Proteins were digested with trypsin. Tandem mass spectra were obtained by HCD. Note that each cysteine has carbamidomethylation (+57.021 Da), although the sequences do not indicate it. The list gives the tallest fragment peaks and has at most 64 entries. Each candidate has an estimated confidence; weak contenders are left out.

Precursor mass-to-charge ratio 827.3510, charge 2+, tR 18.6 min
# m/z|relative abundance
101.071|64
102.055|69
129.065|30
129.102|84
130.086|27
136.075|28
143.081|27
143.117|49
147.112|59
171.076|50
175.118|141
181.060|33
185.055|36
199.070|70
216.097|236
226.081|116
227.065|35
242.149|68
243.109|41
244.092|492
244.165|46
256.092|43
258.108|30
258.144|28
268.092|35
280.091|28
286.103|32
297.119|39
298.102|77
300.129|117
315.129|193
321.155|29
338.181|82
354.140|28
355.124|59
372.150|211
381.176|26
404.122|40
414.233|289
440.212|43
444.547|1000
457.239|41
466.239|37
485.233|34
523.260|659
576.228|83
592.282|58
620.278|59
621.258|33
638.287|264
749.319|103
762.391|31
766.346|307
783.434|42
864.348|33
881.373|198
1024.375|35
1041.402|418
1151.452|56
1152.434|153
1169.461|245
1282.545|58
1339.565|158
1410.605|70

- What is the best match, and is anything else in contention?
  NEAGLQCDQN(deam)GQYR 99%

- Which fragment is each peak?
  immonium Q: 101.07
immonium E: 102.06
internal-AG: 129.07
immonium Y: 136.08
y1: 175.12
a2: 216.10
b2-H2O: 226.08
b2-NH3: 227.07
internal-LQ: 242.15
b2: 244.09
internal-EAG: 258.11
b3-H2O: 297.12
b3-NH3: 298.10
b3: 315.13
y2-NH3: 321.16
y2: 338.18
b4-H2O: 354.14
b4-NH3: 355.12
b4: 372.15
internal-QCD: 404.12
a5: 457.24
y3: 466.24
b5: 485.23
y4: 523.26
y9-H2O 2+: 576.23
y5-NH3: 621.26
y5: 638.29
y6-NH3: 749.32
y6: 766.35
y7-NH3: 864.35
y7: 881.37
y8-NH3: 1024.38
y8: 1041.40
y9-H2O: 1151.45
y9-NH3: 1152.43
y9: 1169.46
y10: 1282.55
y11: 1339.57
y12: 1410.61